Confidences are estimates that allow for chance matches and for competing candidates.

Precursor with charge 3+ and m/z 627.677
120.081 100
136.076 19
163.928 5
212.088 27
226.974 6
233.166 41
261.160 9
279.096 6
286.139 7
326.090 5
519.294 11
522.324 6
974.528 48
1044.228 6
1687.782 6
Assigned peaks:
- 120.081: F immonium
- 136.076: Y immonium
- 233.166: a2
- 261.160: b2
- 279.096: YD internal
- 286.139: DIG internal
- 519.294: y4
- 974.528: y8
Assignment: FLYDIGVVPTKEPFQK
Confidence in the match: low, 60%
Other contenders: none of these - low, 40%

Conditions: Organism: Bacillus subtilis subsp. subtilis str. 168. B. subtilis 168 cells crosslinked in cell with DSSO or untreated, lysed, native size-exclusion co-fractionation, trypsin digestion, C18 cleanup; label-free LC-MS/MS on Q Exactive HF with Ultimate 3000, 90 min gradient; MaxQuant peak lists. Experimental condition: strain: 168. The sample was digested using trypsin.